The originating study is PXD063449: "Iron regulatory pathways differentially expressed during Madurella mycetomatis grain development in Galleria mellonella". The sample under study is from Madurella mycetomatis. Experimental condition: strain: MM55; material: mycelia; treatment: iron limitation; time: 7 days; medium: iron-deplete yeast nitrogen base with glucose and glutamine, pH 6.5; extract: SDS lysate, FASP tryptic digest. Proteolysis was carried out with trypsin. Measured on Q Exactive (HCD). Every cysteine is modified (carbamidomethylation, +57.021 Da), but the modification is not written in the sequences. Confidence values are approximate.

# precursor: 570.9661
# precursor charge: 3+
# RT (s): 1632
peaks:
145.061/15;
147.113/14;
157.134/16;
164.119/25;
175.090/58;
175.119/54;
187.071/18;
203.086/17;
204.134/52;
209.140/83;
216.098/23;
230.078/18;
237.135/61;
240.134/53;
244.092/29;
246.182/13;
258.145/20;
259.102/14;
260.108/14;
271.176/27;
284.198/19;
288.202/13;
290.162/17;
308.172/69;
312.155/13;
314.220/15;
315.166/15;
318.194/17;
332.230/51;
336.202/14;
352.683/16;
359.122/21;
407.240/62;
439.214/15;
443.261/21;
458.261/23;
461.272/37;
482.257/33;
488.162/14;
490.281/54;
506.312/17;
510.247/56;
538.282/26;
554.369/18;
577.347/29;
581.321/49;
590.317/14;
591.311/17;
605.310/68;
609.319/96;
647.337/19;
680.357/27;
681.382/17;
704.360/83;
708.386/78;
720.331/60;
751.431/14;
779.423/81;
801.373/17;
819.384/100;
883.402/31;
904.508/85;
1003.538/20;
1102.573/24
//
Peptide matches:
1. AMGLHVVAIDGGEEKGK	very strong
Formula: C73H123N21O24S
Precursor error: -0.3 ppm
Backbone bonds with an ion: 14 of 16
Measured neutral mass: 1709.876 Da
Explained peaks: y1 = 147.113; a2 = 175.090; b2 = 203.086; y2 = 204.134; internal DGG = 230.078; internal GGE = 244.092; b3 = 260.108; internal VAI = 284.198; internal GLH = 308.172; y3-H2O = 314.220; y6-H2O(2+) = 315.166; y3 = 332.230; internal HVV = 336.202; y7(2+) = 352.683; internal DGGE = 359.122; internal GLHV = 407.240; internal MGLH = 439.214; y4-H2O = 443.261; y4 = 461.272; a5 = 482.257; b5 = 510.247; a6 = 581.321; y5 = 590.317; b6-H2O = 591.311; b6 = 609.319; y6 = 647.337; y7 = 704.360; b7 = 708.386; a8 = 751.431; b8 = 779.423; y8-H2O = 801.373; y8 = 819.384; y11 = 1102.573